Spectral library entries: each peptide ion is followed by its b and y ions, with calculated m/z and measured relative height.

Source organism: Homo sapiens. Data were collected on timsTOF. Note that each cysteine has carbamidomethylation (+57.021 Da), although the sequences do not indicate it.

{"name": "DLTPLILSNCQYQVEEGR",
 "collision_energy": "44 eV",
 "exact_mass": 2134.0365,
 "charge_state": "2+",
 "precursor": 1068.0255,
 "mz_values": [330.166,361.183,490.226,540.303,589.294,653.387,717.353,766.471,853.503,880.416,967.546,1008.474,1168.505,1282.548,1369.580,1482.664,1645.825],
 "intensity_values": [81,48,40,100,51,83,27,56,88,39,51,53,23,28,17,20,19],
 "assignment": ["b3","y3","y4","b5","y5","b6","y6","b7","b8","y7","b9","y8","y9","y10","y11","y12","b14"]}

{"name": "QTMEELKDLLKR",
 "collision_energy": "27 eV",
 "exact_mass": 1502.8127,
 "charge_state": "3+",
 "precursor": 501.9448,
 "mz_values": [386.756,416.298,443.298,529.382,572.340,637.860,644.409,772.504,885.588],
 "intensity_values": [33,41,52,41,51,100,68,37,67],
 "assignment": ["y6 2+","y3","y7 2+","y4","y9 2+","y10 2+","y5","y6","y7"]}

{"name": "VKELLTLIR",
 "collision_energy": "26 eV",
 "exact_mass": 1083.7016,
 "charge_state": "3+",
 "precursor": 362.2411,
 "mz_values": [251.671,288.203,357.213,401.287,502.335,615.419,857.545],
 "intensity_values": [62,30,59,100,98,35,18],
 "assignment": ["y4 2+","y2","b3","y3","y4","y5","y7"]}

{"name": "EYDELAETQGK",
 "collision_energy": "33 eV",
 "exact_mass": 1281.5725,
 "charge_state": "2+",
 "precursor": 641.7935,
 "mz_values": [332.193,408.140,433.241,537.183,562.283,633.320,650.267,721.304,746.404,850.346,875.447,990.474],
 "intensity_values": [41,34,33,16,100,81,22,19,49,22,43,22],
 "assignment": ["y3","b3","y4","b4","y5","y6","b5","b6","y7","b7","y8","y9"]}

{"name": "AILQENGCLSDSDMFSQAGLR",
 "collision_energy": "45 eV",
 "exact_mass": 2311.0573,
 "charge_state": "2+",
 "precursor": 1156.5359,
 "mz_values": [416.262,555.314,778.421,909.461,1313.579,1426.663],
 "intensity_values": [57,75,100,64,48,51],
 "assignment": ["y4","b5","y7","y8","y12","y13"]}